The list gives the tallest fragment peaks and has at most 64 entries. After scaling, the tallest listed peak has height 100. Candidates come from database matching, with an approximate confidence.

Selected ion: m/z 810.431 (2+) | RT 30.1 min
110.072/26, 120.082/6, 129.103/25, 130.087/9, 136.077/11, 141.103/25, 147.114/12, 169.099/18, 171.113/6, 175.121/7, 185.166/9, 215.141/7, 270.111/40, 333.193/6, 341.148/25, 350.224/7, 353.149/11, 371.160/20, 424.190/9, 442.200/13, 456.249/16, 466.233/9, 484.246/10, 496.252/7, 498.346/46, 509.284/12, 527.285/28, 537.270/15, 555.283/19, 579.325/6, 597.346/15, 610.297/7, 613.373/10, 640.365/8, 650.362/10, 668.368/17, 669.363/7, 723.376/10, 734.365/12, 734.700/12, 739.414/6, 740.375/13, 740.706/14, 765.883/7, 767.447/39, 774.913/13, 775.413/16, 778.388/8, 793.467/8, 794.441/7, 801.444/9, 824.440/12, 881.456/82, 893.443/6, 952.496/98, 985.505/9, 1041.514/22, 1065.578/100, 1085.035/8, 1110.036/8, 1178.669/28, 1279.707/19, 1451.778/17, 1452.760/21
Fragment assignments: imm Y (136.077), a2 (141.103), b2 (169.099), y1 (175.121), int(TI) (215.141), int(PGD) (270.111), y3 (333.193), b4 (341.148), int(PGDT) (371.160), b5-H2O (424.190), b5 (442.200), int(PGDTI) (484.246), y4 (496.252), a6 (527.285), b6-H2O (537.270), b6 (555.283), y5 (610.297), y12^2 (640.365), b7-H2O (650.362), b7 (668.368), y6 (723.376), b8 (739.414), y15^2 (774.913), y15^2 isotope (775.413), y7 (824.440), y8 (881.456), y9 (952.496), y10 (1065.578), y11 (1178.669), y12 (1279.707), y14 (1451.778)
ID: APGDTILAGTLNYTGR (confidence 0.99)
Modifications: none
Molecular formula: C70H114N20O24
Calculated mass: 1618.8315 Da
Intensity explained: 62%
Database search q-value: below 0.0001

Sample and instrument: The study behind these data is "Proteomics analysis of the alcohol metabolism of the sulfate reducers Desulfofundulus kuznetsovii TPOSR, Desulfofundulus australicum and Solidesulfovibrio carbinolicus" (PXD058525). Conditions of this sample: material: cells; genotype: wild type; treatment: electron donor: ethanol; dose: 20 mM; medium: sulfate basal medium with cobalt and vitamin B12; time: mid-exponential phase. The sample was digested using trypsin. Spectra from Orbitrap Exploris 480, fragmentation method HCD.